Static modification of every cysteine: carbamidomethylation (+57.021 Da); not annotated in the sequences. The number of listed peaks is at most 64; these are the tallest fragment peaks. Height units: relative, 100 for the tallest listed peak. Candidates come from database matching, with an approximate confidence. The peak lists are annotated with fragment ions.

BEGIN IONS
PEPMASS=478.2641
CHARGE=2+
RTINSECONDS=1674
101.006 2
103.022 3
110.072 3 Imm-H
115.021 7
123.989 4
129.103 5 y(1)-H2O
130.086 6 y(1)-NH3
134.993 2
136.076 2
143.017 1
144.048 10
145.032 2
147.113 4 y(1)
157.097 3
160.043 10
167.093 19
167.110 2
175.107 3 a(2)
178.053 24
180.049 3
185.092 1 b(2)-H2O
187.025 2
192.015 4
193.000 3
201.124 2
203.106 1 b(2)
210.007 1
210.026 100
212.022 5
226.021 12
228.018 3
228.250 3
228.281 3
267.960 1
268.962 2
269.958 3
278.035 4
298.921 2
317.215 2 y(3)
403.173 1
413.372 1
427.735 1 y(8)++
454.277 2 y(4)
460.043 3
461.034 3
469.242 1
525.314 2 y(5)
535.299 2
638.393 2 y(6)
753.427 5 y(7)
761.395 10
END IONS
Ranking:
1. TTDIAHGIK - good
PTMs: none
Formula: C41H70N12O14
Monoisotopic mass: 954.5134 Da
Explained intensity: 12%
Cleavages seen: 7 of 8
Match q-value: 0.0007

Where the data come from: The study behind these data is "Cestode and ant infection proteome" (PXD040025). Sample organism: Temnothorax nylanderi. Digestion was done with trypsin. Run on Q Exactive HF, fragmented with HCD.